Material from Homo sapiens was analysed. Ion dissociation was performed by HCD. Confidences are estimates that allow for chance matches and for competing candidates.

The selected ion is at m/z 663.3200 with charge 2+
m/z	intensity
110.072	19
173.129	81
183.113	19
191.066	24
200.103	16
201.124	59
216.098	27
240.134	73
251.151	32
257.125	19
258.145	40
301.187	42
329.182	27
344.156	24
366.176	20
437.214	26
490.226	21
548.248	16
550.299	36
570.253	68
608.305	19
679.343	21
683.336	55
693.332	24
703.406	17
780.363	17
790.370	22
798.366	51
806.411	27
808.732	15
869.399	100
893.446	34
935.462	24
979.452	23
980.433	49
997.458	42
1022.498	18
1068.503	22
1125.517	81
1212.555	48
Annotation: 191.07 [y2], 570.25 [y5], 683.34 [y6], 798.37 [y7], 869.40 [y8], 997.46 [y9], 1068.50 [y10], 1125.52 [y11], 1212.56 [y12], 201.12 [b2], 258.15 [b3], 329.18 [b4], 893.45 [b9], 979.45 [y9-18], 980.43 [y9-17], 490.23 [y9-18(2+)], 183.11 [b2-18], 240.13 [b3-18], 173.13 [a2], 301.19 [a4], 200.10 [int. AQ], 216.10 [int. SGA], 251.15 [int. LH], 257.13 [int. GAQ], 344.16 [int. SGAQ], 366.18 [int. DLH], 437.21 [int. ADLH], 110.07 [imm H]
Rank 1: LSGAQADLHIEDG (confidence 0.99)
Chemical formula: C55H88N16O22
Monoisotopic mass: 1324.6259 Da
Mass error: -0.3 ppm
Bond coverage: 10 of 12
Source protein: Persulfide dioxygenase ETHE1, mitochondrial (ETHE1, O95571)
Location: 105-117
Taxon: Homo sapiens
Observed mass: 1324.625 Da
Order not shown by the fragments: I10-E11, D12-G13